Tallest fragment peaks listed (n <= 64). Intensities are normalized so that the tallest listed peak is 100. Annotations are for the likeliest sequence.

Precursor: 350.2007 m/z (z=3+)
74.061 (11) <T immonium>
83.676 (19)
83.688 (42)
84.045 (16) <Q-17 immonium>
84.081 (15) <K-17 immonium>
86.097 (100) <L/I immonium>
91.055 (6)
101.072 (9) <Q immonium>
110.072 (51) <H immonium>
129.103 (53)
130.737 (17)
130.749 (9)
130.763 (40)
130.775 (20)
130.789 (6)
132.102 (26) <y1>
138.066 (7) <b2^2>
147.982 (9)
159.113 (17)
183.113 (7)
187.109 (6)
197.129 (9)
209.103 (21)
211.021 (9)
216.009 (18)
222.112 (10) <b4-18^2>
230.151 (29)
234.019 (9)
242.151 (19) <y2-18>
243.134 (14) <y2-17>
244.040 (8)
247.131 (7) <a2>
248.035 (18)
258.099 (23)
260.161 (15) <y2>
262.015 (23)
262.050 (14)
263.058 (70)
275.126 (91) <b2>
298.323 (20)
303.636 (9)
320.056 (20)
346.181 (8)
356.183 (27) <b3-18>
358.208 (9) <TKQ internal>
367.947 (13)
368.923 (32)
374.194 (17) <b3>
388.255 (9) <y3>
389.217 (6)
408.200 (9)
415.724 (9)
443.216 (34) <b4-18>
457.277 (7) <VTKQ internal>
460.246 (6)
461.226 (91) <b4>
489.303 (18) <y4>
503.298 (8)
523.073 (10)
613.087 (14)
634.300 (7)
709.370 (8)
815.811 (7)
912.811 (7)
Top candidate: HHVSVTKQL [0.99]
Mods: none | Formula: C46H77N15O13 | Mass error: -2.1 ppm | Share of listed intensity explained: 46% | Backbone bonds with an ion: 7 of 8 | Source protein: SUN domain-containing protein 1 (SUN1, O94901) | Location: 564-572 | Order taken from the database: none

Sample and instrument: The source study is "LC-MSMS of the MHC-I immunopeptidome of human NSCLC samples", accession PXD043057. The biological source of the sample is Homo sapiens. The experiment did not involve protease digestion of the sample. Instrument | orbitrap.